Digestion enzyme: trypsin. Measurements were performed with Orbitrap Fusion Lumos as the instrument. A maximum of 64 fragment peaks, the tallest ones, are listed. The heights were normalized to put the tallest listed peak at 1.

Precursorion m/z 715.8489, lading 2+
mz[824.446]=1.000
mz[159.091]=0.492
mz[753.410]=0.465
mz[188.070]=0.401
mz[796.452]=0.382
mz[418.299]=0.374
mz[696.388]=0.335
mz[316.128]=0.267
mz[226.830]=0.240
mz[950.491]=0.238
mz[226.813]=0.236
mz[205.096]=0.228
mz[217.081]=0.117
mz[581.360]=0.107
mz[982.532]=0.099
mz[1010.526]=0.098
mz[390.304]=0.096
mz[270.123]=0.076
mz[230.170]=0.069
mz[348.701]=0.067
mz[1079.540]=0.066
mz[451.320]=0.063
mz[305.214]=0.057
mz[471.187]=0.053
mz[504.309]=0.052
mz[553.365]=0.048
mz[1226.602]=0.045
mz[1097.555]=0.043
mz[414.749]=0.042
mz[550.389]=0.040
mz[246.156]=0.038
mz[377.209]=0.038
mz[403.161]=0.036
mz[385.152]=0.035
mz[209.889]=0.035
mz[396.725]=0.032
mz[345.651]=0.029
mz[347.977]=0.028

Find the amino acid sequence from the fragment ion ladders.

For the precursor at m/z 715.8489 in charge state 2+, the neutral mass is 1429.683 Da.

The b series goes from the N-terminus, and its starting value is a proton (1.007):
b1 418.299: +417.292 = L/I with the terminal +304.21
b2 581.360: +163.061 = Y
b3 696.388: +115.028 = D
b4 753.410: +57.022 = G
b5 824.446: +71.036 = A
b6 1010.526: +186.080 = W
b7 1097.555: +87.029 = S
b8 1226.602: +129.047 = E
Delta mass, final b ion to full peptide (MH+ minus water): 186.08 = W

The assignment is (tmtpro)-LYDGAWSEW, and calculation gives its mass as 1429.684 Da. Note that the steps do not separate L from I.

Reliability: 0.99
Peak labels: 205.096 is y_1; 418.299 is b_1; 581.360 is b_2; 696.388 is b_3; 753.410 is b_4; 824.446 is b_5; 1010.526 is b_6; 1097.555 is b_7; 1226.602 is b_8; 316.128 is y_2-H2O; 403.161 is y_3-H2O; 1079.540 is b_7-H2O; 390.304 is a_1; 553.365 is a_2; 796.452 is a_5; 982.532 is a_6; 217.081 is internal SE; 159.091 is immonium W; 305.214 is whole tag